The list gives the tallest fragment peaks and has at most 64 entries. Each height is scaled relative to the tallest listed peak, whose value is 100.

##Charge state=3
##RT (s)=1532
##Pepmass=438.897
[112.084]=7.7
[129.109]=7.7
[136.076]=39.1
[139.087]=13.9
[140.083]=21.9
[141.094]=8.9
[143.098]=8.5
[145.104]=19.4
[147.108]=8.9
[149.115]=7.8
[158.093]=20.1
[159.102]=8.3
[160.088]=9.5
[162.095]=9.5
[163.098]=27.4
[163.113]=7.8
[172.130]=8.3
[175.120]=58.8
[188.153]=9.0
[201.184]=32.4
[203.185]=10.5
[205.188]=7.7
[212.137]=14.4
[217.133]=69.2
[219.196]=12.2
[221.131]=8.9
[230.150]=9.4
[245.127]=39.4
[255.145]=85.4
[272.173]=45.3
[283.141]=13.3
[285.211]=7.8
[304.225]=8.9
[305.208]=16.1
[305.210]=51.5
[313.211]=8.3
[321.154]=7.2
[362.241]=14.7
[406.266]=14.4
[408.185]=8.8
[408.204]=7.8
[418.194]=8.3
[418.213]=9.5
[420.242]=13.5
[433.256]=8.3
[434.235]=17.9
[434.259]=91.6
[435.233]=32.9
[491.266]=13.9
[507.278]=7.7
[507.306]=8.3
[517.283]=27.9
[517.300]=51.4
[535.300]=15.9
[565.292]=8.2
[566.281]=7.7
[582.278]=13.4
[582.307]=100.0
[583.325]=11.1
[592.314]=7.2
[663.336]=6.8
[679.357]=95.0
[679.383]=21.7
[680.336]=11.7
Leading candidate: [+304.2054]-ETTPFYPR (prob. 0.99)
Mods: an iTRAQ 8-plex tag on the N-terminus
Monoisotopic mass: 1313.6923 Da
Source protein: GDP-mannose 4,6-dehydratase (GMDS, A0ABI7ZR90)
Measured neutral mass: 1313.669 Da
Interpreted peaks:
ion	m/z
y(1) +R	175.120
y(2) +P	272.173
y(3) +Y	435.233
y(4) +F	582.307
y(5) +P	679.357
b(1) +[+304.2054]-E	434.259
b(2) +T	535.300
y(1)-NH3	158.093
y(2)-NH3	255.145
y(3)-NH3	418.213
y(4)-NH3 2+	283.141
b(2)-H2O	517.300
a(1)	406.266
a(2)	507.306
imm Y	136.076

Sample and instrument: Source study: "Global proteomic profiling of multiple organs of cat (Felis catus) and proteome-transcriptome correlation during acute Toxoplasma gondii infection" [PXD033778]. The sample analysed here came from Felis catus. Experimental condition: time: 7 days post-infection. The protease here was trypsin. Instrument | TripleTOF 5600.